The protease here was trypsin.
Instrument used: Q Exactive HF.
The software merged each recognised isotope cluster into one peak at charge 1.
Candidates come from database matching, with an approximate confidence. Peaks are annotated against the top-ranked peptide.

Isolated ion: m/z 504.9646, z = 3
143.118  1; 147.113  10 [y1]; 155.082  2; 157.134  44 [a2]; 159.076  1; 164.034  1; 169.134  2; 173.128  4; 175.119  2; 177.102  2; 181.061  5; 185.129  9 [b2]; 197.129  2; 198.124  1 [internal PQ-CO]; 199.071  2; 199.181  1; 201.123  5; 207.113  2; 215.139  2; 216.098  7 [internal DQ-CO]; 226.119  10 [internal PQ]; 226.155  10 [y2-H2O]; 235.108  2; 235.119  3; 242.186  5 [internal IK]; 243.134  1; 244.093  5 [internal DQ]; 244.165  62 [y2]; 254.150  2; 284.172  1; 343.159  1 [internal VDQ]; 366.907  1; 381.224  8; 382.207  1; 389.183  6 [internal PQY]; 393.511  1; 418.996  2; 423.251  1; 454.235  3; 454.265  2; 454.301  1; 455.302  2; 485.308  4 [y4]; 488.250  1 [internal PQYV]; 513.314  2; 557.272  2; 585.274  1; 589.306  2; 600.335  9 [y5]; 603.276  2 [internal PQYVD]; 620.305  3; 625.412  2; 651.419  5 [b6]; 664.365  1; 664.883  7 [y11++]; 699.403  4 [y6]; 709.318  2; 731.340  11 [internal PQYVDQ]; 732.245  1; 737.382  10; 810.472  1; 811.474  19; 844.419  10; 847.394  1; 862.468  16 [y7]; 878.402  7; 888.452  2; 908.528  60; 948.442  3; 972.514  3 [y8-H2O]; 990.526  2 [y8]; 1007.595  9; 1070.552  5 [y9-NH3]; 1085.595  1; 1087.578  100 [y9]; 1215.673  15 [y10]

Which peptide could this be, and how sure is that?
AIIKPQYVDQIPK - 99%

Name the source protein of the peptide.
ATP-binding cassette sub-family E member 1 (Abce1, P61222), residues 166 to 178.

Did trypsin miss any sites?
No, none.

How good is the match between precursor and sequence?
With a calculated m/z of 504.9643, the error comes to +0.5 ppm.